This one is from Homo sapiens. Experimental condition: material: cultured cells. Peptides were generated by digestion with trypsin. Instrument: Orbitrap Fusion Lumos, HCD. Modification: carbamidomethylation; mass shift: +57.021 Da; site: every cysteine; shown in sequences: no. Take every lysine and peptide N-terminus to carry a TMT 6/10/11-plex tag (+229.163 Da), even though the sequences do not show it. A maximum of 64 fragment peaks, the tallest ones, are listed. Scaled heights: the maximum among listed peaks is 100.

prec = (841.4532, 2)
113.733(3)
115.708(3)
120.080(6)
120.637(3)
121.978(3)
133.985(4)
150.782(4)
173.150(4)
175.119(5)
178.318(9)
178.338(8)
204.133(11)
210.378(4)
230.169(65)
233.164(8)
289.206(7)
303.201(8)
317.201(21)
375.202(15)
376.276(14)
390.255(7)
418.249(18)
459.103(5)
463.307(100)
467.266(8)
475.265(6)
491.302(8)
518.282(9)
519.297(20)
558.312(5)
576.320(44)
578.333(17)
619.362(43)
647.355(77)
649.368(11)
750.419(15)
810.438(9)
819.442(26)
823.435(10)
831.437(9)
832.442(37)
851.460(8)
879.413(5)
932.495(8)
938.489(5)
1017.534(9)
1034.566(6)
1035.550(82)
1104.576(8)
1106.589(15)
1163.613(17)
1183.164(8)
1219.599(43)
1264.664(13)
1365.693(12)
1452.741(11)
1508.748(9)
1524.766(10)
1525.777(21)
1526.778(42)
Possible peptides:
- STTGAPSTTADSK, 99%
Modified residues: only the fixed ones; Formula: C64[13C]8H122N16[15N]2O27; Error: -1.0 ppm; Protein match: E3 ubiquitin-protein ligase HECTD1 (HECTD1, Q9ULT8); Stretches of unproven order: none
Peaks accounted for: whole tag = 230.169 | a1 = 289.206 | b1 = 317.201 | y1 = 376.276 | a2 = 390.255 | b2 = 418.249 | y2 = 463.307 | a3 = 491.302 | y8(2+) = 518.282 | b3 = 519.297 | b4-18 = 558.312 | b4 = 576.320 | y3 = 578.333 | a5 = 619.362 | b5 = 647.355 | y4 = 649.368 | y5 = 750.419 | b7 = 831.437 | precursor-18(2+) = 832.442 | y6 = 851.460 | b8 = 932.495 | y7 = 938.489 | y8-18 = 1017.534 | y8 = 1035.550 | b10 = 1104.576 | y9 = 1106.589 | y10 = 1163.613 | b11 = 1219.599 | y11 = 1264.664 | y12 = 1365.693